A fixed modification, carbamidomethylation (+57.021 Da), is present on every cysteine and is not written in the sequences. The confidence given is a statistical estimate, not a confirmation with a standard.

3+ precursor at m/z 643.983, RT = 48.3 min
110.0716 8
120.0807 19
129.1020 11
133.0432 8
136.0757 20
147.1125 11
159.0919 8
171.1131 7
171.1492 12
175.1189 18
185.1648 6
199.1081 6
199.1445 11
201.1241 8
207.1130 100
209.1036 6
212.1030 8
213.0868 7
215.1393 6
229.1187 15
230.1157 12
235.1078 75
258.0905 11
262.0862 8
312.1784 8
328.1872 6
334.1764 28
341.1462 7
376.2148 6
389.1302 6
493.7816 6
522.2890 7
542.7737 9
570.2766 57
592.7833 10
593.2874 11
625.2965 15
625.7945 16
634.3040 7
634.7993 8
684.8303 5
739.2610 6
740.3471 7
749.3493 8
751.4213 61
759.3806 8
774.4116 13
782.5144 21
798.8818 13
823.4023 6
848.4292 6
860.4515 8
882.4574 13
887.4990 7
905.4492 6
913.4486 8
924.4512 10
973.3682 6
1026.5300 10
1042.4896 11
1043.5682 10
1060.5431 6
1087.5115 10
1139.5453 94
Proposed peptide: SFVVETQPCMPQTLHR
Posterior probability: 99%
Modified residues: only the fixed ones | Elemental formula: C83H132N24O25S2 | Protein: Signal transducer and activator of transcription 2 (Stat2, Q9WVL2) | Residues: 315-330 | Taxon: Mus musculus
Annotation: y1 (175.1189), y2 (312.1784), y6 (751.4213), y6^2 (376.2148), y7 (882.4574), y8 (1042.4896), y9 (1139.5453), y9^2 (570.2766), y10^2 (634.3040), y11^2 (684.8303), y12^2 (749.3493), y13^2 (798.8818), b2 (235.1078), b3 (334.1764), y10-H2O^2 (625.2965), y10-NH3^2 (625.7945), y12-H2O^2 (740.3471), y15-NH3^2 (913.4486), a2 (207.1130), VV-CO internal (171.1492), VV internal (199.1445), VE-CO internal (201.1241), TQ-H2O internal (212.1030), TL internal (215.1393), VE internal (229.1187), TQ internal (230.1157), PC internal (258.0905), VVE internal (328.1872), PCM internal (389.1302), imm(H) (110.0716), imm(F) (120.0807), imm(C(cam)) (133.0432)

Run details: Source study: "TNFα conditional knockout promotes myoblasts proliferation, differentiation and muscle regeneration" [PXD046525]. The specimen is from Mus musculus. Sample conditions: material: primary myoblasts; genotype: floxed control (Tnf flox); time: 2 days differentiation; extract: cytoplasmic protein fraction. Cleaved with trypsin. MS2 spectra: HCD, acquired on Orbitrap Exploris 480.